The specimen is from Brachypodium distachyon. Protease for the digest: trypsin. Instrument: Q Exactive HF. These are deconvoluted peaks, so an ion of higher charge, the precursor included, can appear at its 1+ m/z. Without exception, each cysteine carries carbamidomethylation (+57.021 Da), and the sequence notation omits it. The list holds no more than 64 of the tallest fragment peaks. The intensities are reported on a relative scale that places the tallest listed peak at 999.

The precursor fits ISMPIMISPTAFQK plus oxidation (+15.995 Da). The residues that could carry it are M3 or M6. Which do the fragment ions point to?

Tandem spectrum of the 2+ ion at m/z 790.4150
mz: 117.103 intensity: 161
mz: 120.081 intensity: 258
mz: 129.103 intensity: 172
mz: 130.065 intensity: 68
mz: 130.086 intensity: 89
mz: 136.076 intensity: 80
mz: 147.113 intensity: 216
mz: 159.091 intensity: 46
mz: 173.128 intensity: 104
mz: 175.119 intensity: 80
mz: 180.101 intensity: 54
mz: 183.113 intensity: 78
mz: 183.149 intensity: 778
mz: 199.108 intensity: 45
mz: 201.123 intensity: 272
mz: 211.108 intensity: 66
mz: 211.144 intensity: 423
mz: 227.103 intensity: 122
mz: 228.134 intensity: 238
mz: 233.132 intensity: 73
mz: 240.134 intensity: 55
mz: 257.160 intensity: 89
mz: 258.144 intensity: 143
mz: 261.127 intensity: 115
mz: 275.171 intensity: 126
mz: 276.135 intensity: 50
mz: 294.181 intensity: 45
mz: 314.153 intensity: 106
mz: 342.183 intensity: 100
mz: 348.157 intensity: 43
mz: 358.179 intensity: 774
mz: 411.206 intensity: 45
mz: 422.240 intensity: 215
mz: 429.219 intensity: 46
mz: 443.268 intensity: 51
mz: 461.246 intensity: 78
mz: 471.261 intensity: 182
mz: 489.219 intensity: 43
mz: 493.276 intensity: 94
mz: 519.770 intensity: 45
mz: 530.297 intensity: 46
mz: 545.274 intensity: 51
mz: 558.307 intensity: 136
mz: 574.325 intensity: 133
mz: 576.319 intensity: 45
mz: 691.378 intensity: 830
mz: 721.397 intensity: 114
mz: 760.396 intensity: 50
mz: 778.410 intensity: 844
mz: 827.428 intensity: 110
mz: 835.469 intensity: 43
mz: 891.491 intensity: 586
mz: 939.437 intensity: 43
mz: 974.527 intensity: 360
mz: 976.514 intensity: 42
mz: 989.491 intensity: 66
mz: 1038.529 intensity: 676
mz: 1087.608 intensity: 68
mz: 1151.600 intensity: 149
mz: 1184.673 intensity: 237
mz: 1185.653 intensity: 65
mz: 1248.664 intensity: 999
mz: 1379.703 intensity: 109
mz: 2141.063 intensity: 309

Answer: M6 (ISMPIM(ox)ISPTAFQK). What is seen for b4 at 429.219, y9 at 1038.529 and y11 at 1248.664 fits M6 and does not fit M3.

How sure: 99%
What each peak is:
147.113 y1
275.171 y2
422.240 y3
493.276 y4
691.378 y6
778.410 y7
891.491 y8
1038.529 y9
519.770 y9++
1248.664 y11
1379.703 y12
201.123 b2
429.219 b4
129.103 y1-H2O
130.086 y1-NH3
257.160 y2-H2O
258.144 y2-NH3
760.396 y7-H2O
974.527 y9-CH4SO
1087.608 y10-CH4SO
1184.673 y11-CH4SO
183.113 b2-H2O
314.153 b3-H2O
411.206 b4-H2O
173.128 a2
183.149 internal-PI-CO
199.108 internal-PT
211.144 internal-PI
233.132 internal-IM(ox)-CO
261.127 internal-IM(ox)
276.135 internal-FQ
342.183 internal-MPI
348.157 internal-M(ox)IS
358.179 internal-PIM(ox)
461.246 internal-IM(ox)IS
471.261 internal-PIM(ox)I
489.219 internal-MPIM(ox)
545.274 internal-PTAFQ
120.081 imm. F